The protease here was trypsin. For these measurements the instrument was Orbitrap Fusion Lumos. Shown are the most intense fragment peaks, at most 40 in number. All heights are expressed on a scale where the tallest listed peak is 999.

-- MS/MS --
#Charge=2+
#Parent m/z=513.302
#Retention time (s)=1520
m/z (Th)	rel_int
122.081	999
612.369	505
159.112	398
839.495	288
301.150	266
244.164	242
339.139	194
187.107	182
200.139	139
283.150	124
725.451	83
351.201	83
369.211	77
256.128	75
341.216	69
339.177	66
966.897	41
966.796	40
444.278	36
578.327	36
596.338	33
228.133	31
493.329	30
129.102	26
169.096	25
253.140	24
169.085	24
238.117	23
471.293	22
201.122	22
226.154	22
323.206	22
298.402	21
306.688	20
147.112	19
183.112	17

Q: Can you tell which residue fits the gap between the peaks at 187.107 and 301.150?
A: Peak-to-peak difference 114.043; matches asparagine (N), residue mass 114.043.

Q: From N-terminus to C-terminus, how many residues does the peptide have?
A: Length: 10 residues.

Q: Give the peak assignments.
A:
147.112,y1
244.164,y2
444.278,y4
612.369,y6
306.688,y6^2
725.451,y7
839.495,y8
187.107,b2
301.150,b3
129.102,y1-18
226.154,y2-18
169.096,b2-18
159.112,a2
183.112,int SL-18
200.139,int NL-28
201.122,int SL
228.133,int NL
238.117,int PAS-18
256.128,int PAS
369.211,int LPAS

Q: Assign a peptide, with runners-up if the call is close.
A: SVNLPASLPK - 99%

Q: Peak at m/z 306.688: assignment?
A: m/z 306.688 represents y6^2, namely the last 6 residues (PASLPK), charge 2+.